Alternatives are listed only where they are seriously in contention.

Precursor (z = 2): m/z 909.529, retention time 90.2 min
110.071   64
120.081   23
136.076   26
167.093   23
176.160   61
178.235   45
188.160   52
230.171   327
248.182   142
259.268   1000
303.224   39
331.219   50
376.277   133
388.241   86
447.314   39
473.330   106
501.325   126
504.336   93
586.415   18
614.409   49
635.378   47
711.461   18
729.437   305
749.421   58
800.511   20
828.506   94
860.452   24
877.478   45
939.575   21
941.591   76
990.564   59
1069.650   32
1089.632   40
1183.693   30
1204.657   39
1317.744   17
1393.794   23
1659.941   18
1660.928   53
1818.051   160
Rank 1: [+229.1629]-TGIIDVLQNMGAK[+229.1629]
ID confidence: 99%
PTMs: a TMT 6/10/11-plex tag on the N-terminus and a TMT 6/10/11-plex tag on K13 | Monoisotopic mass: 1817.0487 Da | Backbone bonds with an ion: 12 of 12 | Source protein: 3-phosphoshikimate 1-carboxyvinyltransferase (aroA, P20691) | Residues: 261-273 | Protein's organism: Bacillus subtilis | Observed mass: 1817.043 Da | Stretches of unproven order: none
Matched peaks: y1 376.277, y2 447.314, y3 504.336, y4 635.378, y5 749.421, y6 877.478, y7 990.564, y8 1089.632, y9 1204.657, y10 1317.744, b1 331.219, b2 388.241, b3 501.325, b4 614.409, b5 729.437, b6 828.506, b7 941.591, b8 1069.650, b9 1183.693, y6-NH3 860.452, a1 303.224, a3 473.330, a4 586.415, a6 800.511, prec 1818.051, cleaved tag 230.171

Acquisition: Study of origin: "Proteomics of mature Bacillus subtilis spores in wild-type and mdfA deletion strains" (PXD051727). The sample material stems from Bacillus subtilis PY79. Experimental condition: strain: PY79; material: mature spores; extract: high pH reversed-phase peptide fraction; fraction: 7. Peptides were produced with trypsin as the protease. Measurements were performed with Orbitrap Fusion as the instrument.